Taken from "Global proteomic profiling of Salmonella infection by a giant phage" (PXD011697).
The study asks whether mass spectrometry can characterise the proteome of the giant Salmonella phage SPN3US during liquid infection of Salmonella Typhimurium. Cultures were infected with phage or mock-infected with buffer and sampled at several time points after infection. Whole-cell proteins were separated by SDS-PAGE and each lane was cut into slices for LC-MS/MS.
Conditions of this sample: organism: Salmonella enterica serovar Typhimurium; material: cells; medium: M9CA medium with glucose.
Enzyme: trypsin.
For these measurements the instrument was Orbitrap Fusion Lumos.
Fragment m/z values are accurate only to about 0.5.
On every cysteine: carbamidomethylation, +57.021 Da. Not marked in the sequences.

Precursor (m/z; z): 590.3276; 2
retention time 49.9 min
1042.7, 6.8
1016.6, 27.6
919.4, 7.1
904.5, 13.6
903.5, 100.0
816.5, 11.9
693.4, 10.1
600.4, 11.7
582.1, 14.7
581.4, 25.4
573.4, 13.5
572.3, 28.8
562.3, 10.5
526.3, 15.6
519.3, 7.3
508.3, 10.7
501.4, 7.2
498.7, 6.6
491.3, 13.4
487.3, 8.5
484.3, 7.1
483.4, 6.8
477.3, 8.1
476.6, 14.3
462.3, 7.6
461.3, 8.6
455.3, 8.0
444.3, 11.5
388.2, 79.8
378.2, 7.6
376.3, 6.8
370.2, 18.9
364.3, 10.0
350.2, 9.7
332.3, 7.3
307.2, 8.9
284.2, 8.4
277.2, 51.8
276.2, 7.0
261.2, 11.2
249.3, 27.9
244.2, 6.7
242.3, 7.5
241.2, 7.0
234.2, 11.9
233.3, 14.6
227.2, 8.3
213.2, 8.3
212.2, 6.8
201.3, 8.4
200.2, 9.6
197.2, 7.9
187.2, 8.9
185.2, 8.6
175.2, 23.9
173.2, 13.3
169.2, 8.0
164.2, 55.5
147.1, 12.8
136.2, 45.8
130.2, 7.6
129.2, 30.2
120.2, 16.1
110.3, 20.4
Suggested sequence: [Delta:H(2)C(2)]-HLSSEIIQAR
Reliability: 75%
Precursor neutral mass: 1178.641 Da
Fragment ions: 175.2 = y1 | 487.3 = y4 | 600.4 = y5 | 816.5 = y7 | 903.5 = y8 | 1016.6 = y9 | 164.2 = b1 | 277.2 = b2 | 364.3 = b3 | 693.4 = b6 | 562.3 = b5-18 | 136.2 = a1 | 249.3 = a2 | 581.4 = p-18^2 | 110.3 = immonium H | 904.5 = y8 isotope